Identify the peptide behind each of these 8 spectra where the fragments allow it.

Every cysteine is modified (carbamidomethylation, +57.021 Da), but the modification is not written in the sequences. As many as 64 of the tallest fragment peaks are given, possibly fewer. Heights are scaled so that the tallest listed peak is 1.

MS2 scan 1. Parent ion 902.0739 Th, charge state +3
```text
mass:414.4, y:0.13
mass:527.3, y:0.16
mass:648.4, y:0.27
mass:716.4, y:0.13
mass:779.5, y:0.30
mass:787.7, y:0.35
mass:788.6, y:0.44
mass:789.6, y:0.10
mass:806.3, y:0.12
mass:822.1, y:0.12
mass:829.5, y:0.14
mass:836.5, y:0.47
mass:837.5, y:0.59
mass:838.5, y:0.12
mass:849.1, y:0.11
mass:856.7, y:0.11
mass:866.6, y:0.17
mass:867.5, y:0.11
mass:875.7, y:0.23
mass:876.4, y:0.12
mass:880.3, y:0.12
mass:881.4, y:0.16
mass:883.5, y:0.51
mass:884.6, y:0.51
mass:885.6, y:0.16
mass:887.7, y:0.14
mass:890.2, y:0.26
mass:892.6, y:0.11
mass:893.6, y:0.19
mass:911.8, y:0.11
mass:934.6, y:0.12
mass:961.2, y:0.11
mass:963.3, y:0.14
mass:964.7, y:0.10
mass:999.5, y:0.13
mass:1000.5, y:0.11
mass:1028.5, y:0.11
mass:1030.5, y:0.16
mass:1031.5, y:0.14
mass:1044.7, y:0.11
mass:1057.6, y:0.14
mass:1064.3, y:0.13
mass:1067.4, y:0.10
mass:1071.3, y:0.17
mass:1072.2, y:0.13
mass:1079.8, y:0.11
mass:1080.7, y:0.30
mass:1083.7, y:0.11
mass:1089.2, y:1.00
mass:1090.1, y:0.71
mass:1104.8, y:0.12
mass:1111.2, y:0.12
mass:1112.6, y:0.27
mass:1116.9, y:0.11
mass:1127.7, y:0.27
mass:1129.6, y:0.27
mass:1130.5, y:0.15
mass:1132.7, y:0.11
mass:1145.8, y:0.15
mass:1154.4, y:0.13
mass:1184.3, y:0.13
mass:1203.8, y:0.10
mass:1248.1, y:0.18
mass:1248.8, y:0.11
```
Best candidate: no confident match
Measured neutral mass: 2703.200 Da

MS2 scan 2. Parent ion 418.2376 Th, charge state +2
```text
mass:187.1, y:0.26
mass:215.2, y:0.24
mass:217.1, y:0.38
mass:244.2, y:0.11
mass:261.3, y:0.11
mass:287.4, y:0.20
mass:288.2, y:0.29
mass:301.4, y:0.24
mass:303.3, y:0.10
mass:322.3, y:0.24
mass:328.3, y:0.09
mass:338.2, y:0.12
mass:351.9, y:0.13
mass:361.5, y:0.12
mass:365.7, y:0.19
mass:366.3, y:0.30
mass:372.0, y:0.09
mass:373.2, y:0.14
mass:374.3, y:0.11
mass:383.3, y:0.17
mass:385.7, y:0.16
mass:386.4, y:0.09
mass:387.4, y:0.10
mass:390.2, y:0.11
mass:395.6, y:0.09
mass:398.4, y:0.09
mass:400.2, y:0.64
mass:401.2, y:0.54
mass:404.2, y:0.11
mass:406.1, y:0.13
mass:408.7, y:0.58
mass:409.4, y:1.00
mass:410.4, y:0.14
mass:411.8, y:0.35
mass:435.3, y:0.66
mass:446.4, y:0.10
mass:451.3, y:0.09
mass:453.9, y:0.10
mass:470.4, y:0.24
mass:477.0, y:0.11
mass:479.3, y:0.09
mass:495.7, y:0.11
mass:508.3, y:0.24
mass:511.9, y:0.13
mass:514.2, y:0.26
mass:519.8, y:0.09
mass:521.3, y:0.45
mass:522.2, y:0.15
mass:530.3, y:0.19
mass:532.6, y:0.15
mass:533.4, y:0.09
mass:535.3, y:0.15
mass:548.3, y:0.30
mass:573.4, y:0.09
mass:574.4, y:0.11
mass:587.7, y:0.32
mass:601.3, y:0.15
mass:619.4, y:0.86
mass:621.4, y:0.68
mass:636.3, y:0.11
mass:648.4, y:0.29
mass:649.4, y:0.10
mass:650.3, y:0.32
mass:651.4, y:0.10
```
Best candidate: TDALLFR
Estimated probability: 0.50
Measured neutral mass: 834.461 Da
Peak labels:
ion	m/z
b2	217.1
b3	288.2
y2	322.3
b4-H2O	383.3
precursor-H2O(2+)	409.4
y3	435.3
b5	514.2
y4	548.3
y5	619.4

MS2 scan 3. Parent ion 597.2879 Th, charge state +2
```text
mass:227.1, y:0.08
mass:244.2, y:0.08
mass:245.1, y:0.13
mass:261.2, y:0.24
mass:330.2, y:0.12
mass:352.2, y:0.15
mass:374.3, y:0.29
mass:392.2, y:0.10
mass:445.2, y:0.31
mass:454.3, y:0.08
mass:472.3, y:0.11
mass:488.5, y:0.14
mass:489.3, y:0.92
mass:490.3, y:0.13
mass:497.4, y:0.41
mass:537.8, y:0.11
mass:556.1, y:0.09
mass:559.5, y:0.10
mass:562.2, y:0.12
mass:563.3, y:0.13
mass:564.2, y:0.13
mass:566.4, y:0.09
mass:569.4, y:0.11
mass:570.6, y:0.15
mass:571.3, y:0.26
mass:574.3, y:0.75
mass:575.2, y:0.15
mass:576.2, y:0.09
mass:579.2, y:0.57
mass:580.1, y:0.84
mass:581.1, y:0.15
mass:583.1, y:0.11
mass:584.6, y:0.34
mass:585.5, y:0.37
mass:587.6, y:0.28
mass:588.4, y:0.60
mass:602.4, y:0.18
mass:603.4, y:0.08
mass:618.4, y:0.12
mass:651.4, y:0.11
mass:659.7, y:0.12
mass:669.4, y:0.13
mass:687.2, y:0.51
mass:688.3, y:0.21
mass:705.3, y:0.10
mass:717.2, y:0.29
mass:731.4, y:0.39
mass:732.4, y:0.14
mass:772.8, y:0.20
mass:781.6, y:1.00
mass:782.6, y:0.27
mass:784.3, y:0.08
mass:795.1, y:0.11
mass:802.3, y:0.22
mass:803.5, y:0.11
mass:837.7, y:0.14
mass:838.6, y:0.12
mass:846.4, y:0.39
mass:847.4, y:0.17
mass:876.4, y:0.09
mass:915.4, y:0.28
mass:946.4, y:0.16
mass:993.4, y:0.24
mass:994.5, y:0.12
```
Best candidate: EAFDELDLNK
Estimated probability: 0.99
Intensity explained: 42%
Measured neutral mass: 1192.561 Da
Order not fixed by the main ion series: E1-A2, N9-K10
Peak labels:
ion	m/z
y2	261.2
b3-H2O	330.2
y3	374.3
b4-H2O	445.2
y4	489.3
y4 isotope	490.3
y8(2+)	497.4
b5-H2O	574.3
b5-H2O isotope	575.2
precursor-H2O(2+)	588.4
y5	602.4
y5 isotope	603.4
b6	705.3
y6	731.4
y6 isotope	732.4
b7-H2O	802.3
b7-H2O isotope	803.5
y7	846.4
y7 isotope	847.4
b8-H2O	915.4
y8	993.4
y8 isotope	994.5

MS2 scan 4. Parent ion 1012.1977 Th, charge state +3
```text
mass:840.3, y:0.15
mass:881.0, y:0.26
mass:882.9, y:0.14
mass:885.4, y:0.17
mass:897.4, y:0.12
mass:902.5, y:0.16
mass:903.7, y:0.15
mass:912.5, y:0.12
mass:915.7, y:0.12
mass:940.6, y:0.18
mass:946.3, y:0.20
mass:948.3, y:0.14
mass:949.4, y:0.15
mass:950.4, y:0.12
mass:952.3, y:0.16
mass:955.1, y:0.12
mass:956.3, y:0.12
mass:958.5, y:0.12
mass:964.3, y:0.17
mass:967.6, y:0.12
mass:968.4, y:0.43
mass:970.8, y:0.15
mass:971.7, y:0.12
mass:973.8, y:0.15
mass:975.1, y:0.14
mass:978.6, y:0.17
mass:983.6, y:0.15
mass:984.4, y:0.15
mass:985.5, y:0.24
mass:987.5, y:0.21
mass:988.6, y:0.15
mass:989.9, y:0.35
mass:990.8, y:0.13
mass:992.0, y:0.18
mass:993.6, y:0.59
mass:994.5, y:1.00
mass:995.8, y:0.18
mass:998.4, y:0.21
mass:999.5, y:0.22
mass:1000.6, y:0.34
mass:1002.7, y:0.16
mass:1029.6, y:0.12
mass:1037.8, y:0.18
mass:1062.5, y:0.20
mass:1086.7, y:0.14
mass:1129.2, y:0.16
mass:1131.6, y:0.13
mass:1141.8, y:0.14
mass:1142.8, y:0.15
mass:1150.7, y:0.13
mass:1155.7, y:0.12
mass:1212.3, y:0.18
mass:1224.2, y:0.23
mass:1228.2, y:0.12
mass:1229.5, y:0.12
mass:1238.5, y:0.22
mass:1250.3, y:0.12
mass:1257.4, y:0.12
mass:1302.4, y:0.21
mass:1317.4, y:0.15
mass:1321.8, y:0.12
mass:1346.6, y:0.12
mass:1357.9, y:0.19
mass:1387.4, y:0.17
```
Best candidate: no reliable match
Measured neutral mass: 3033.571 Da

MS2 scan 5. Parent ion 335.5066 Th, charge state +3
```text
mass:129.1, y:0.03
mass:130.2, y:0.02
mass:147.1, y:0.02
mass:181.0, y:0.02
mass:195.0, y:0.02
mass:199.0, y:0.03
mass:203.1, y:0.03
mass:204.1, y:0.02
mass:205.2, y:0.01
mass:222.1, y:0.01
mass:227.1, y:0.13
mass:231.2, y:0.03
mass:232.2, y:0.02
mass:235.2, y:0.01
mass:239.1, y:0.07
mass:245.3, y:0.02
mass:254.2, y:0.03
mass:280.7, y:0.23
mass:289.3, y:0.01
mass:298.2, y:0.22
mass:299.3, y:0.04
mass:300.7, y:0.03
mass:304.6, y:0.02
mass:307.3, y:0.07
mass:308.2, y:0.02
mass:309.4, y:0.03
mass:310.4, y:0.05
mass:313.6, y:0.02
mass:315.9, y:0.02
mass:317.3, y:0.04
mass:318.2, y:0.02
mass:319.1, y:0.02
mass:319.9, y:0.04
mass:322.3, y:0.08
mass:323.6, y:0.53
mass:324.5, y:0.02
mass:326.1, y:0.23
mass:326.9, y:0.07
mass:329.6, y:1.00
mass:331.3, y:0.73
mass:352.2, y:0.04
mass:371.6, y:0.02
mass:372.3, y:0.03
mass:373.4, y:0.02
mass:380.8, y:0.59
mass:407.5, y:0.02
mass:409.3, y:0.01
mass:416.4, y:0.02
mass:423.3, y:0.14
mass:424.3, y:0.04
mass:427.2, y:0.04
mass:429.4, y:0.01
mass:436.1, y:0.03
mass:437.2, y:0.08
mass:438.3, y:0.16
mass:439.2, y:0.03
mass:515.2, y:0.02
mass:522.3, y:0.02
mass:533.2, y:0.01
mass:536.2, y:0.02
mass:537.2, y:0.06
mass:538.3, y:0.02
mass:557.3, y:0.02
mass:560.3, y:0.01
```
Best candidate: EDVTHLYK
Estimated probability: 0.98
Intensity explained: 59%
Protein: Protein-glutamine gamma-glutamyltransferase K (CGI_10001530, K1QSE3)
Position in protein: 280-287
Measured neutral mass: 1003.498 Da
Order not fixed by the main ion series: L6-Y7
Peak labels:
ion	m/z
y1	147.1
b2-H2O	227.1
y4(2+)	280.7
b3-H2O	326.1
precursor-H2O(3+)	329.6
y5(2+)	331.3
y6(2+)	380.8
y3	423.3
y3 isotope	424.3
y7(2+)	438.3

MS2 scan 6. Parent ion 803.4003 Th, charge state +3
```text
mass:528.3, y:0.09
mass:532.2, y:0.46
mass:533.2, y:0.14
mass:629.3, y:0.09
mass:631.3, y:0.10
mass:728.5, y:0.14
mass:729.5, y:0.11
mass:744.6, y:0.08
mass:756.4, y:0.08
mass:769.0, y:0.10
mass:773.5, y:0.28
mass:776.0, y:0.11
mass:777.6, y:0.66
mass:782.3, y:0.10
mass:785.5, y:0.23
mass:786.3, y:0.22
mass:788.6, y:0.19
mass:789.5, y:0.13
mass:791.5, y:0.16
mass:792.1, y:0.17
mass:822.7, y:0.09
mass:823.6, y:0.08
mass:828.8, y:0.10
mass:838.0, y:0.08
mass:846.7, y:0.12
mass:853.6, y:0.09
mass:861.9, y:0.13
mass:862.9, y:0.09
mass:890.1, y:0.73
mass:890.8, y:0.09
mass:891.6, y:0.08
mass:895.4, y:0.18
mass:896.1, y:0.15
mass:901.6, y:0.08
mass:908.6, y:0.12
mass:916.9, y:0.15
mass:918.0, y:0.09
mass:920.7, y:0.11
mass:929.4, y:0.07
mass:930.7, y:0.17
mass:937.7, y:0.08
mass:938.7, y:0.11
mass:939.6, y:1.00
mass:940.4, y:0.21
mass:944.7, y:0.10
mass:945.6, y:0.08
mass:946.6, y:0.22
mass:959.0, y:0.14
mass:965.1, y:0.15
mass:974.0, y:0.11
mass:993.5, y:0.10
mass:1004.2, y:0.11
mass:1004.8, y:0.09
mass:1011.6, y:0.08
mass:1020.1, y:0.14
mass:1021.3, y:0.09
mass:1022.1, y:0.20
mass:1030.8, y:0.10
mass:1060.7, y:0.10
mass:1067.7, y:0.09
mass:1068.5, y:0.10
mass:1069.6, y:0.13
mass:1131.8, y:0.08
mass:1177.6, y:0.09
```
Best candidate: not identified
Measured neutral mass: 2407.179 Da

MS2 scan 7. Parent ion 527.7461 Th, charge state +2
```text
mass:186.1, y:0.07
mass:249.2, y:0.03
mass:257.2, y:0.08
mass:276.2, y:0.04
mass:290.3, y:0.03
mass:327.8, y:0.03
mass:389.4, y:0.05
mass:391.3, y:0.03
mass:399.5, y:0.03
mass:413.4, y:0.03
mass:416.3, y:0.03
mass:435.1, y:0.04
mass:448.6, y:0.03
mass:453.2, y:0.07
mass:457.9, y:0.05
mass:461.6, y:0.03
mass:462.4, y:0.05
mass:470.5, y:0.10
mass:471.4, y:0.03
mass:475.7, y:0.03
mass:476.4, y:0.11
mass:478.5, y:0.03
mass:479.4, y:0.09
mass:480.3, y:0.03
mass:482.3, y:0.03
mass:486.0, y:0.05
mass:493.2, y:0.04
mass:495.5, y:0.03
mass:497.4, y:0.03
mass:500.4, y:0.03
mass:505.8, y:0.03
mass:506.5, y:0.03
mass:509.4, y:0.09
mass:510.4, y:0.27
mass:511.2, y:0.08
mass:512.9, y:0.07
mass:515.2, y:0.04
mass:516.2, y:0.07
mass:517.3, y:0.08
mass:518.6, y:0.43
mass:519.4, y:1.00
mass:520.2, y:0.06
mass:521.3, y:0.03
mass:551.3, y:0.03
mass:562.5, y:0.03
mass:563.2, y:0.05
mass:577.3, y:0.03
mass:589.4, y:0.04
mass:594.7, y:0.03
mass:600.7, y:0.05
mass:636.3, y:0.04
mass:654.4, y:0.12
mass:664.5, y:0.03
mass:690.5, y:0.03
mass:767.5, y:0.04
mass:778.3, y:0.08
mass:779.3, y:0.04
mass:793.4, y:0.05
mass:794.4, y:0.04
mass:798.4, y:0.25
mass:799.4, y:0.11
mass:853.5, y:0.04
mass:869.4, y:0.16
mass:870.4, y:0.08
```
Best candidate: GQAPYFDEK
Estimated probability: 0.55
Measured neutral mass: 1053.478 Da
Peak labels:
ion	m/z
b2	186.1
b3	257.2
y2	276.2
y3	391.3
b5	517.3
precursor-H2O(2+)	518.6
b6	664.5
y6	798.4
y6 isotope	799.4
y7	869.4
y7 isotope	870.4

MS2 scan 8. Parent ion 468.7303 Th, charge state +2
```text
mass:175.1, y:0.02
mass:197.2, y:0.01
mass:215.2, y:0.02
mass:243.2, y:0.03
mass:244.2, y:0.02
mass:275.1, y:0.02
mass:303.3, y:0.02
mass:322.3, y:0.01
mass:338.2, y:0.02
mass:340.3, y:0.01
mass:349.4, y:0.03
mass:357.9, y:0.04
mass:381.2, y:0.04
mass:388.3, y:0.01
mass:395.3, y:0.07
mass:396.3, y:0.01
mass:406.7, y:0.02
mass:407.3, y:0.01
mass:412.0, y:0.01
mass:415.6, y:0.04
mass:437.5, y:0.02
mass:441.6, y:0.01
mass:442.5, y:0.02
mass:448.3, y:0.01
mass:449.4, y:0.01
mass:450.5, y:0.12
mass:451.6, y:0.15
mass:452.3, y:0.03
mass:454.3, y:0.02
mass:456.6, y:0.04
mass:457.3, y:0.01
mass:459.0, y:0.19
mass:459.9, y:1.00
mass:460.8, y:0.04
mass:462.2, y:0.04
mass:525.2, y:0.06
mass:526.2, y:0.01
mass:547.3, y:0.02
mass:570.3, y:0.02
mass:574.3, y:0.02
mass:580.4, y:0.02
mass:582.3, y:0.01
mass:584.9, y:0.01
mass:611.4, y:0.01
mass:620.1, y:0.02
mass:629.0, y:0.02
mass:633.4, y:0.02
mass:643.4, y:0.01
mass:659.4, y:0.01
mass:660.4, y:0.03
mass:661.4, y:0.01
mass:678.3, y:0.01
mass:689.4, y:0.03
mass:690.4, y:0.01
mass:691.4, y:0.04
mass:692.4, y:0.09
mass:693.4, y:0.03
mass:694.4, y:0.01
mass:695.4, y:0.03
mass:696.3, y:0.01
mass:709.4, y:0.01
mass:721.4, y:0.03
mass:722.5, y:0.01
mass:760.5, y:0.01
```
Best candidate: EILEEM[+15.9949]R picked at isotope +1
Estimated probability: 0.15
Alternative assignments: DKNEM[+15.9949]KR, 0.10
Measured neutral mass: 935.446 Da (M+1 peak)
Peak labels, taking the likeliest candidate:
ion	m/z
a2	215.2
b2	243.2
y3	451.6
precursor-H2O(2+)	459.0

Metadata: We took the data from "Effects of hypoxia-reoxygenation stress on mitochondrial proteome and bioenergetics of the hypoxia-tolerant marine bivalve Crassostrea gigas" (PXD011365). The sample originates from Magallana gigas. Digestion of the proteins employed trypsin. Fragments were measured at unit resolution, so match them within 0.5 m/z.